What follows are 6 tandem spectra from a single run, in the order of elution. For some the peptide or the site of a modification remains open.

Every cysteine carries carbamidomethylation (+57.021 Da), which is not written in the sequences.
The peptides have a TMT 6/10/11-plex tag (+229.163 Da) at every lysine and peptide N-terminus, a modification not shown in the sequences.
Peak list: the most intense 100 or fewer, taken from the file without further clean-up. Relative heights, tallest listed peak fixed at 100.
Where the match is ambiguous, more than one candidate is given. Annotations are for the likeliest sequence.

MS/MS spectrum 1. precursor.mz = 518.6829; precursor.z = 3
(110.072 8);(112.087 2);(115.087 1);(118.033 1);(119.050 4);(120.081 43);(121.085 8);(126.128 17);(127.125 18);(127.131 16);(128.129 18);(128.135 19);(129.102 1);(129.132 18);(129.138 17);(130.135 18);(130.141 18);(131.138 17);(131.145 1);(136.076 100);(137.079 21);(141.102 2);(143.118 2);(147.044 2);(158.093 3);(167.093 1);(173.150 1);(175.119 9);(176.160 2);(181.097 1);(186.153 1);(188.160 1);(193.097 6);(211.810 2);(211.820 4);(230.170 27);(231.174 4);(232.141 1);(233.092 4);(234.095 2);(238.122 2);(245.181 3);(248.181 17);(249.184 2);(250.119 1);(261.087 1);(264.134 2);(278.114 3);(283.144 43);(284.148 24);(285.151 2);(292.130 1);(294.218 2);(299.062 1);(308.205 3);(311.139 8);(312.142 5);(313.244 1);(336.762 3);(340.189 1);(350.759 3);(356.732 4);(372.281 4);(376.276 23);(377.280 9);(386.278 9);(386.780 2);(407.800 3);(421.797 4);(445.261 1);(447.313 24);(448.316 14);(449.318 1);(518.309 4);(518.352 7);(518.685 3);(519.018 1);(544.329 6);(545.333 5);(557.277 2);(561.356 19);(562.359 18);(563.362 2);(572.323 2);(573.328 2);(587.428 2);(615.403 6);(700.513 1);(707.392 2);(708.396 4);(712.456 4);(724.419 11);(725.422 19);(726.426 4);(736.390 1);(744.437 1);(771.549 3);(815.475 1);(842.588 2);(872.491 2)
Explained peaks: y1 at 376.28, y2 at 447.31, y4 at 615.40, y4²⁺ at 308.21, y5 at 712.46, y5²⁺ at 356.73, b1 at 587.43, b1²⁺ at 294.22, b2 at 700.51, b2²⁺ at 350.76, b3 at 771.55, b3²⁺ at 386.28, b4 at 842.59, b4²⁺ at 421.80, p³⁺ at 518.69, cleaved tag at 230.17, tag reporter at 126.13, tag reporter at 127.13, tag reporter at 127.13, tag reporter at 128.13, tag reporter at 128.14, tag reporter at 129.13, tag reporter at 129.14, tag reporter at 130.14, tag reporter at 130.14, tag reporter at 131.14, tag reporter at 131.15, cleaved tag iso1 at 231.17, y1 iso1 at 377.28, b3²⁺ iso1 at 386.78, y2 iso1 at 448.32, y2 iso2 at 449.32, p³⁺ iso1 at 519.02
Likeliest peptide: KLAAPPAAK, 0.99

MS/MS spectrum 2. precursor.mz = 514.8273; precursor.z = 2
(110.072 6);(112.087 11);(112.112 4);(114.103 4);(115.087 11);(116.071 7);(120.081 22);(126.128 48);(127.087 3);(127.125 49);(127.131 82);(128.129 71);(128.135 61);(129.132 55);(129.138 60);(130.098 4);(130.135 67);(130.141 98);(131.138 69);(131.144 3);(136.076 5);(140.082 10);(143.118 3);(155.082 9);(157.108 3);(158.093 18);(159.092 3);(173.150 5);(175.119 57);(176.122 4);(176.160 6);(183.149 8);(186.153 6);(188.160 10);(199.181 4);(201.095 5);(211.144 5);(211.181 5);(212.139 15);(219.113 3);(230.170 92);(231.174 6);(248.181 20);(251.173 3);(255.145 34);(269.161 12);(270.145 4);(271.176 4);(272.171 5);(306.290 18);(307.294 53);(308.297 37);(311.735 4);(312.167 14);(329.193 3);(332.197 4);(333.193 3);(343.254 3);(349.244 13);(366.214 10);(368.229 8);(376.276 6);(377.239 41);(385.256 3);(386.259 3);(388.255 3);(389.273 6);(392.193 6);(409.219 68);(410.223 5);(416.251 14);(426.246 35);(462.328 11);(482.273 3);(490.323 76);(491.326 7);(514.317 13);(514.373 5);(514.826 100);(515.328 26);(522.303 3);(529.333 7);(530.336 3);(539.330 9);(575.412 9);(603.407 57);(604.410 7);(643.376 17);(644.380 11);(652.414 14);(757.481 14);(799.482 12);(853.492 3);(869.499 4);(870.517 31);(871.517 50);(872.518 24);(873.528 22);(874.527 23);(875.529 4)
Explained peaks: y1 at 175.12, y2 at 272.17, y3 at 329.19, y4 at 426.25, y5 at 539.33, y6 at 652.41, b1 at 377.24, b2 at 490.32, b3 at 603.41, b5 at 757.48, y1-H2O at 157.11, y1-NH3 at 158.09, y2-NH3 at 255.15, y3-NH3 at 312.17, y4-NH3 at 409.22, y5-NH3 at 522.30, a1 at 349.24, a2 at 462.33, a3 at 575.41, p²⁺ at 514.83, int PG-CO at 127.09, int PG at 155.08, int IP-CO at 183.15, int IP at 211.14, immonium R-NH3 at 112.09, immonium F at 120.08, cleaved tag at 230.17, tag reporter at 126.13, tag reporter at 127.13, tag reporter at 127.13, tag reporter at 128.13, tag reporter at 128.14, tag reporter at 129.13, tag reporter at 129.14, tag reporter at 130.14, tag reporter at 130.14, tag reporter at 131.14, tag reporter at 131.14, y1 iso1 at 176.12, cleaved tag iso1 at 231.17, y4-NH3 iso1 at 410.22, b2 iso1 at 491.33, p²⁺ iso1 at 515.33, b3 iso1 at 604.41
Likeliest peptide: FLIPGPR, 0.99

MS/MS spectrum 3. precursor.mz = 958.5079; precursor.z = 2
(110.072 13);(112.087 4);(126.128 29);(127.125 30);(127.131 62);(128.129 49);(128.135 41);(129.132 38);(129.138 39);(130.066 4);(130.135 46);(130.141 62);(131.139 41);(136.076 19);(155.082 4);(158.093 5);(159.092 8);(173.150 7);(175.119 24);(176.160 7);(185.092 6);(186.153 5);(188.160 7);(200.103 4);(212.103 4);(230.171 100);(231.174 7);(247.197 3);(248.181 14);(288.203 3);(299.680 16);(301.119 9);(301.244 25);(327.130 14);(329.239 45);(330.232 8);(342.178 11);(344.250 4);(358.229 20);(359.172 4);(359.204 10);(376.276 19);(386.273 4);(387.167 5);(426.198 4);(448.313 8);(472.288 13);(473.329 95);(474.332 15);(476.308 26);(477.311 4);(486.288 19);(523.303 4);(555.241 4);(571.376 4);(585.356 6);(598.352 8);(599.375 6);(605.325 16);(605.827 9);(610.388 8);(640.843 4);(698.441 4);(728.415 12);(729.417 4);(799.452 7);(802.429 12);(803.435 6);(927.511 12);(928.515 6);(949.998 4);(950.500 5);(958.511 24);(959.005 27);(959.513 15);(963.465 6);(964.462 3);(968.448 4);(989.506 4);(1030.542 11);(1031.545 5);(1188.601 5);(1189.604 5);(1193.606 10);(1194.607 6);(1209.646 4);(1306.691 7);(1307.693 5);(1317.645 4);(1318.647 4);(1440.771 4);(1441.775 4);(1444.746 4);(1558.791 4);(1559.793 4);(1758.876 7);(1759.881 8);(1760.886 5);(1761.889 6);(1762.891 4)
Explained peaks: y1 at 175.12, y3 at 359.20, y4 at 472.29, y8 at 989.51, y10 at 1188.60, y11 at 1317.65, y13 at 1558.79, b1 at 358.23, b2 at 486.29, b3 at 599.38, b4 at 728.42, b5 at 799.45, b6 at 927.51, y1-NH3 at 158.09, y3-NH3 at 342.18, a1 at 330.23, a3 at 571.38, p-NH3²⁺ at 950.00, p²⁺ at 958.51, immonium R-NH3 at 112.09, immonium W at 159.09, cleaved tag at 230.17, tag reporter at 126.13, tag reporter at 127.13, tag reporter at 127.13, tag reporter at 128.13, tag reporter at 128.14, tag reporter at 129.13, tag reporter at 129.14, tag reporter at 130.14, tag reporter at 130.14, tag reporter at 131.14, cleaved tag iso1 at 231.17, b4 iso1 at 729.42, b6 iso1 at 928.52, p-NH3²⁺ iso1 at 950.50, p²⁺ iso1 at 959.01, p²⁺ iso2 at 959.51, y10 iso1 at 1189.60, y11 iso1 at 1318.65, y13 iso1 at 1559.79
Likeliest peptide: QQIEAQWTTELPSR, 0.99
Probable second peptide in the scan: VFPGGDVEYLHPK, charge 2, m/z 958.54; its peaks: y1 at 376.28, y2 at 473.33, b2 at 476.31, y3 at 610.39, b6 at 802.43, b8 at 1030.54, b9 at 1193.61, b10 at 1306.69, y11 at 1440.77

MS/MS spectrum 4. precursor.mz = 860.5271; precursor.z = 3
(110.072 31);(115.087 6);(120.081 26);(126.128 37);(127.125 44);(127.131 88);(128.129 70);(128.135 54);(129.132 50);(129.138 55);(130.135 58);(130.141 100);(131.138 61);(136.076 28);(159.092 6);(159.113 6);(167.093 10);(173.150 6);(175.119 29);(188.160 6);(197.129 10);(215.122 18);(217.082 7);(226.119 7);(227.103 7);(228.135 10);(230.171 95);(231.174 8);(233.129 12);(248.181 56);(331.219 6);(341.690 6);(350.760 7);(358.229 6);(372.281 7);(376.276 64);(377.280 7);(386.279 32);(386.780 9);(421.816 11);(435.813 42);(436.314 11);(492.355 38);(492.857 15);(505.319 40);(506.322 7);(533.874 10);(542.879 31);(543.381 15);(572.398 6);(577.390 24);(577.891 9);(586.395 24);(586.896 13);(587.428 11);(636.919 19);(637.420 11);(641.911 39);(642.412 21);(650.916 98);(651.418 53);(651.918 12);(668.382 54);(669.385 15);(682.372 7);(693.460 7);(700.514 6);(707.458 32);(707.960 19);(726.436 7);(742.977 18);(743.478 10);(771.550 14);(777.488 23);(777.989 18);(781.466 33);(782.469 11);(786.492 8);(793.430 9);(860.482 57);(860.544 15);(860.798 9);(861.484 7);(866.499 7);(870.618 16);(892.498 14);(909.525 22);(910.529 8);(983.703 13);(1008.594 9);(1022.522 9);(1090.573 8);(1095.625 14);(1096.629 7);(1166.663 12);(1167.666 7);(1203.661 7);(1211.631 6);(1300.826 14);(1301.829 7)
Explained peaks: y1 at 376.28, y2 at 505.32, y3 at 668.38, y4 at 781.47, y5 at 909.53, y6 at 1008.59, y7 at 1095.63, y8 at 1166.66, b1 at 587.43, b2 at 700.51, b2²⁺ at 350.76, b3 at 771.55, b3²⁺ at 386.28, b4 at 870.62, b4²⁺ at 435.81, b5 at 983.70, b5²⁺ at 492.36, b6²⁺ at 542.88, b7²⁺ at 586.40, b8 at 1300.83, b8²⁺ at 650.92, b9²⁺ at 707.46, b10²⁺ at 742.98, b11²⁺ at 786.49, y5-NH3 at 892.50, b6-H2O²⁺ at 533.87, b7-H2O²⁺ at 577.39, b8-H2O²⁺ at 641.91, b11-H2O²⁺ at 777.49, int SE at 217.08, int VQ at 228.14, immonium Y at 136.08, cleaved tag at 230.17, tag reporter at 126.13, tag reporter at 127.13, tag reporter at 127.13, tag reporter at 128.13, tag reporter at 128.14, tag reporter at 129.13, tag reporter at 129.14, tag reporter at 130.14, tag reporter at 130.14, tag reporter at 131.14, cleaved tag iso1 at 231.17, y1 iso1 at 377.28, b3²⁺ iso1 at 386.78, b4²⁺ iso1 at 436.31, b5²⁺ iso1 at 492.86, y2 iso1 at 506.32, b6²⁺ iso1 at 543.38, b7-H2O²⁺ iso1 at 577.89, b7²⁺ iso1 at 586.90, b8-H2O²⁺ iso1 at 642.41, b8²⁺ iso1 at 651.42, b8²⁺ iso2 at 651.92, y3 iso1 at 669.39, b9²⁺ iso1 at 707.96, b10²⁺ iso1 at 743.48, b11-H2O²⁺ iso1 at 777.99, y4 iso1 at 782.47, y5 iso1 at 910.53, y7 iso1 at 1096.63, y8 iso1 at 1167.67, b8 iso1 at 1301.83
Likeliest peptide: KLAVLTSEIASVQLYEK, 0.99

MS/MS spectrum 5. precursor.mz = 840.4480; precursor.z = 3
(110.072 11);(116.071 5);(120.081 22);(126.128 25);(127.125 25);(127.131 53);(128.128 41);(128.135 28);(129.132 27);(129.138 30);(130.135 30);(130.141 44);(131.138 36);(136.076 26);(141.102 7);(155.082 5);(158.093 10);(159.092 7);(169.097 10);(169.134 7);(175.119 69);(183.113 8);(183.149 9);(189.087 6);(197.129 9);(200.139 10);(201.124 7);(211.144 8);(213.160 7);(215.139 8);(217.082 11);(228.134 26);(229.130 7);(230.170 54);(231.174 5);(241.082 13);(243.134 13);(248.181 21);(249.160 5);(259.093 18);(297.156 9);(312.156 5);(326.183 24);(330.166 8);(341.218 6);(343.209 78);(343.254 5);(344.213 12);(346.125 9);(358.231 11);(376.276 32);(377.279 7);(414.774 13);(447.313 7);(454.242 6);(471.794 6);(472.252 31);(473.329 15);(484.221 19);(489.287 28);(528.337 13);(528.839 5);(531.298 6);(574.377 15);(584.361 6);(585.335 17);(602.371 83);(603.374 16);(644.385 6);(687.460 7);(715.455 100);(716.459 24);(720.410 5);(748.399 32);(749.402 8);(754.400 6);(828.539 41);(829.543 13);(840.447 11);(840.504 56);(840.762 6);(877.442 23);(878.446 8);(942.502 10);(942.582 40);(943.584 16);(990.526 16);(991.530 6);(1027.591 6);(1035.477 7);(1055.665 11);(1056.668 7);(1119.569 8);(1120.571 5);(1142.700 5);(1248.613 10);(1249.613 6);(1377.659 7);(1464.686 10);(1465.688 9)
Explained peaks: y1 at 175.12, y3 at 343.21, y4 at 472.25, y5 at 585.34, y6 at 748.40, y7 at 877.44, y8 at 990.53, y9 at 1119.57, y10 at 1248.61, y11 at 1377.66, y12 at 1464.69, b3 at 489.29, b4 at 602.37, b5 at 715.46, b6 at 828.54, b7 at 942.58, b8 at 1055.67, b9 at 1142.70, y1-NH3 at 158.09, y2-NH3 at 229.13, y3-NH3 at 326.18, y4-H2O at 454.24, b4-H2O at 584.36, a4 at 574.38, a5 at 687.46, int PA-CO at 141.10, int PA at 169.10, int LS-H2O at 183.11, int SE-CO at 189.09, int TI-H2O at 197.13, int LN-CO at 200.14, int LS at 201.12, int TI at 215.14, int SE at 217.08, int LN at 228.13, int EE-H2O at 241.08, int EL at 243.13, int EE at 259.09, int LSE-H2O at 312.16, int LSE at 330.17, int ILN at 341.22, int SEE at 346.13, immonium Y at 136.08, cleaved tag at 230.17, tag reporter at 126.13, tag reporter at 127.13, tag reporter at 127.13, tag reporter at 128.13, tag reporter at 128.14, tag reporter at 129.13, tag reporter at 129.14, tag reporter at 130.14, tag reporter at 130.14, tag reporter at 131.14, cleaved tag iso1 at 231.17, y3 iso1 at 344.21, b4 iso1 at 603.37, b5 iso1 at 716.46, y6 iso1 at 749.40, b6 iso1 at 829.54, y7 iso1 at 878.45, b7 iso1 at 943.58, y8 iso1 at 991.53, b8 iso1 at 1056.67, y9 iso1 at 1120.57, y10 iso1 at 1249.61, y12 iso1 at 1465.69
Likeliest peptide: GTTIILNLSEEELEYLEPAR, 0.90

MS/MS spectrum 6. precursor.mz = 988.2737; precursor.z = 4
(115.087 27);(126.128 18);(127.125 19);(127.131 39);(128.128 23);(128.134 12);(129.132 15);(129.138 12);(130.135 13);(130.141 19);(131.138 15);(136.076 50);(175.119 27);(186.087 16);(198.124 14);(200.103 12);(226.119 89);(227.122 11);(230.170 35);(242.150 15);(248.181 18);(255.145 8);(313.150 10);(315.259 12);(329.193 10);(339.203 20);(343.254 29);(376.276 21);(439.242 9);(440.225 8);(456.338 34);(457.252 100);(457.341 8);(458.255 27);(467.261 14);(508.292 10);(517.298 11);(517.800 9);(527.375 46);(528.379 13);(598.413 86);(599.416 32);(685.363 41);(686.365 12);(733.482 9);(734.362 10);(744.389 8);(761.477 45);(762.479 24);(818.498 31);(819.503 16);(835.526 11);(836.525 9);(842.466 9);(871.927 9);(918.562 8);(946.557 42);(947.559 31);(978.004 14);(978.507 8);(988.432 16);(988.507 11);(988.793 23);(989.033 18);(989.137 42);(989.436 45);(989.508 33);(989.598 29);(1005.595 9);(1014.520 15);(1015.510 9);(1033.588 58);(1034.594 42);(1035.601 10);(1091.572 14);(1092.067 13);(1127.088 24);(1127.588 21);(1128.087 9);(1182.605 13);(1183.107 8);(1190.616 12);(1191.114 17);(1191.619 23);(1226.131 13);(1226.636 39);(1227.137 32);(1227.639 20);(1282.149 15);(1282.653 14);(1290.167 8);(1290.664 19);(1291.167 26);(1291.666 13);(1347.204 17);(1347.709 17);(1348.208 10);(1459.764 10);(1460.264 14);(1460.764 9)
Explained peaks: y1 at 175.12, b1 at 343.25, b3 at 527.38, b4 at 598.41, a1 at 315.26, immonium Y at 136.08, cleaved tag at 230.17, tag reporter at 126.13, tag reporter at 127.13, tag reporter at 127.13, tag reporter at 128.13, tag reporter at 128.13, tag reporter at 129.13, tag reporter at 129.14, tag reporter at 130.14, tag reporter at 130.14, tag reporter at 131.14, b3 iso1 at 528.38, b4 iso1 at 599.42
Likeliest peptide: LAIATLIGGGLAAAAANTLNCLYDRDIDAIM(ox)ERTR at M+1, 0.60

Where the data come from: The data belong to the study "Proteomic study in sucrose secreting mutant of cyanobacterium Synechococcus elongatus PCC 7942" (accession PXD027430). The biological source of the sample is Synechococcus elongatus PCC 7942 = FACHB-805. Protein pellets digested with trypsin in ammonium bicarbonate/trifluoroethanol after TCEP/iodoacetamide; C18 StageTip cleanup; TMT labelling, pooled, SepPak cleanup; nanoLC C18 125 min gradient; Q Exactive HF-X, top-10 HCD. Conditions of this sample: strain: PCC 7942. Digested with trypsin.